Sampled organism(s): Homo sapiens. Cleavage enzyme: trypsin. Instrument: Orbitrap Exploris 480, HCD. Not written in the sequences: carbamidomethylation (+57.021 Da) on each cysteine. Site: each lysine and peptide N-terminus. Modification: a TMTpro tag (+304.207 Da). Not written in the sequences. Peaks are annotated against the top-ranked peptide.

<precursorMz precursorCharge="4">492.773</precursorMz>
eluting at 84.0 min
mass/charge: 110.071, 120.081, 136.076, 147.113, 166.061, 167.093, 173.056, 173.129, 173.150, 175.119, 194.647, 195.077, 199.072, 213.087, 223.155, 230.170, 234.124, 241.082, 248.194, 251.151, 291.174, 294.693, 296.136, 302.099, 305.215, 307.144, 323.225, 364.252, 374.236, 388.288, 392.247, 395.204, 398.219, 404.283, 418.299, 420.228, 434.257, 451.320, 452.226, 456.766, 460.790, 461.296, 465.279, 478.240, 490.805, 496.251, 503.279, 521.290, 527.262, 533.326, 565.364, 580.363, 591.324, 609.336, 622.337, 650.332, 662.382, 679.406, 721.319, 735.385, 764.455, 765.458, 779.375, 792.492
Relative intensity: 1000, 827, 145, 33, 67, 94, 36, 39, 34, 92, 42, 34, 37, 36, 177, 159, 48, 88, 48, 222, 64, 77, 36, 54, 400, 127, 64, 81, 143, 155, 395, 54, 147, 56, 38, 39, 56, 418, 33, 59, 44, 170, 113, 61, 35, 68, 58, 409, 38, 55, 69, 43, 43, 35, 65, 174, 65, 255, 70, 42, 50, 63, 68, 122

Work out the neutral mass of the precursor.
1967.063 Da, from (m/z − 1.00728) × 4.

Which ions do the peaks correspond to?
[(451.320, "y1 +K"), (565.364, "y2 +N"), (679.406, "y3 +N"), (792.492, "y4 +I"), (465.279, "y5^2 +H"), (392.247, "b1 +S"), (521.290, "b2 +E"), (650.332, "b3 +E"), (779.375, "b4 +E"), (662.382, "y3-NH3"), (456.766, "y5-NH3^2"), (503.279, "b2-H2O"), (364.252, "a1"), (622.337, "a3"), (223.155, "IH-CO internal"), (251.151, "IH internal"), (398.219, "FIH internal"), (527.262, "EFIH internal"), (110.071, "imm. H"), (120.081, "imm. F"), (305.215, "cleaved tag")]

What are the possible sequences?
#1 SEEEFIHINNK - 99%

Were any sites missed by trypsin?
No.

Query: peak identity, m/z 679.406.
The signal at m/z 679.406 is annotated y3: the last 3 residues (NNK), charge 1+.